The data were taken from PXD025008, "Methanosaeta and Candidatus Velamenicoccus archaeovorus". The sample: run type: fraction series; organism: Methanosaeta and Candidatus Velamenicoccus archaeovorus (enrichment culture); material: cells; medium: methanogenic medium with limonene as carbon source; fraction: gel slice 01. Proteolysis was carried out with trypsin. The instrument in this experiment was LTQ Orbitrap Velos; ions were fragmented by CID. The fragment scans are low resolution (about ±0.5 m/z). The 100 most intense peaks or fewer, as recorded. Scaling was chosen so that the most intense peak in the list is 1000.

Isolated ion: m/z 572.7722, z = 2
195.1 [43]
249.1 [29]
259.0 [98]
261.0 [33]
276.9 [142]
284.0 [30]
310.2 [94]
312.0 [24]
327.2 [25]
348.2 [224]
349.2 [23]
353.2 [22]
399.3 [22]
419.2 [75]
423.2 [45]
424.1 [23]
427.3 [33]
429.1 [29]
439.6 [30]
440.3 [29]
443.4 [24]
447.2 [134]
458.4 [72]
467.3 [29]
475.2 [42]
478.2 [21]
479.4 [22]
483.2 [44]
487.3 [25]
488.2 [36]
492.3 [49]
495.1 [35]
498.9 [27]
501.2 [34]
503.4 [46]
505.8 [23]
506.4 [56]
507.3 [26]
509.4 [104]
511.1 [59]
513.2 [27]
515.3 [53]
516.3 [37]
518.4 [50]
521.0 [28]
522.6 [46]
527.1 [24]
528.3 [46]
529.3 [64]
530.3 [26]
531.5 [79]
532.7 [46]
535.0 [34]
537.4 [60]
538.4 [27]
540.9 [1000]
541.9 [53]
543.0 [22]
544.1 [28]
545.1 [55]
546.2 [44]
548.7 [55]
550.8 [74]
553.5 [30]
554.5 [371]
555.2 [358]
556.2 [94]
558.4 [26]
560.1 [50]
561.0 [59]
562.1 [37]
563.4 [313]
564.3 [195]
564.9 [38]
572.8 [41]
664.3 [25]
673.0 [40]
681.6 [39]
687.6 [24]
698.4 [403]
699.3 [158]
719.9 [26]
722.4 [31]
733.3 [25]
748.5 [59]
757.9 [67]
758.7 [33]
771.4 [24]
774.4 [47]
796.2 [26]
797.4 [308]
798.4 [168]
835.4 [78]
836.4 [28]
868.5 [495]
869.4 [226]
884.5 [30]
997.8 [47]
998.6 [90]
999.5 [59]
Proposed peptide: M[Oxidation]EAVQM[Oxidation]LYK
Estimated confidence: 0.99
Could also be: -
Formula: C49H81N11O16S2 | Monoisotopic mass: 1143.5304 Da | Precursor mass error: -0.5 ppm | Bond coverage: 6 of 8 | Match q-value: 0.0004 | Observed mass: 1143.530 Da | Order taken from the database: M1-E2, Q5-M6
Assignments: 249.1 = a2 | 259.0 = b2-H2O | 310.2 = y2 | 348.2 = b3 | 423.2 = y3 | 429.1 = b4-H2O | 447.2 = b4 | 563.4 = precursor-H2O++ | 698.4 = y5 | 699.3 = y5 isotope | 722.4 = b6 | 797.4 = y6 | 798.4 = y6 isotope | 835.4 = b7 | 836.4 = b7 isotope | 868.5 = y7 | 869.4 = y7 isotope | 998.6 = b8 | 999.5 = b8 isotope